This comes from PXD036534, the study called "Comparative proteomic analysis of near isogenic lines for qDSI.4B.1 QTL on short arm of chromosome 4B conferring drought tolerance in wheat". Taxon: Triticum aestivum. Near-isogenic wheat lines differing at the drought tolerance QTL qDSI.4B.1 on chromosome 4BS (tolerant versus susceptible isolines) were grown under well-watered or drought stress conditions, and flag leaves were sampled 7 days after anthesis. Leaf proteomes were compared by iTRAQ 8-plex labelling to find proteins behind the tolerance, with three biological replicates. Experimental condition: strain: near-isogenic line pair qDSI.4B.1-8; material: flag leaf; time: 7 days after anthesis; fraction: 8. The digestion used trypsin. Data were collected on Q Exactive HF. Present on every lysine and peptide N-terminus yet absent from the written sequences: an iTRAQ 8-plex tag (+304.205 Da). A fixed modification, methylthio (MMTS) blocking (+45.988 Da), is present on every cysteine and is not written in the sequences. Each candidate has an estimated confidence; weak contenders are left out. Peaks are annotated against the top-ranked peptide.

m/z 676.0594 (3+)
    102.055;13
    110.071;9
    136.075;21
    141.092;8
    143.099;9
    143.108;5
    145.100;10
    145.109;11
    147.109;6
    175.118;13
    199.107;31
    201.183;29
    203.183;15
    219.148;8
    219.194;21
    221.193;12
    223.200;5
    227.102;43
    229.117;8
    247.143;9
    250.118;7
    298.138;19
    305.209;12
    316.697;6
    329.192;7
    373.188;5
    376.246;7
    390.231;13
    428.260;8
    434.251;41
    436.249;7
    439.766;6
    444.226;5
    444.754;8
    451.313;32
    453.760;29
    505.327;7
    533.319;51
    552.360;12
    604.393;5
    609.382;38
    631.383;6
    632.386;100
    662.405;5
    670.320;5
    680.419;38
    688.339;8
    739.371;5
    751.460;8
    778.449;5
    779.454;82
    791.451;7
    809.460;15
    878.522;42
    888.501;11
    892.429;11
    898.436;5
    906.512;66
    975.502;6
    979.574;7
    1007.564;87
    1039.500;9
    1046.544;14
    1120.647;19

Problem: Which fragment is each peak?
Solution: 451.31 = y1 +K, 552.36 = y2 +T, 609.38 = y3 +G, 680.42 = y4 +A, 809.46 = y5 +E, 906.51 = y6 +P, 453.76 = y6++, 434.25 = b1 +E, 533.32 = b2 +V, 632.39 = b3 +V, 779.45 = b4 +F, 878.52 = b5 +V, 1007.56 = b6 +E, 1120.65 = b7 +L, 662.41 = y4-H2O, 791.45 = y5-H2O, 888.50 = y6-H2O, 444.75 = y6-H2O++, 505.33 = a2, 604.39 = a3, 751.46 = a4, 979.57 = a6, 199.11 = int. PE-CO, 219.15 = int. VF-CO, 227.10 = int. PE, 229.12 = int. VE, 247.14 = int. VF, 298.14 = int. PEA, 102.06 = imm(E), 305.21 = whole tag

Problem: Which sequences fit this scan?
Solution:
* EVVFVELPEAGTK, almost certain, 99%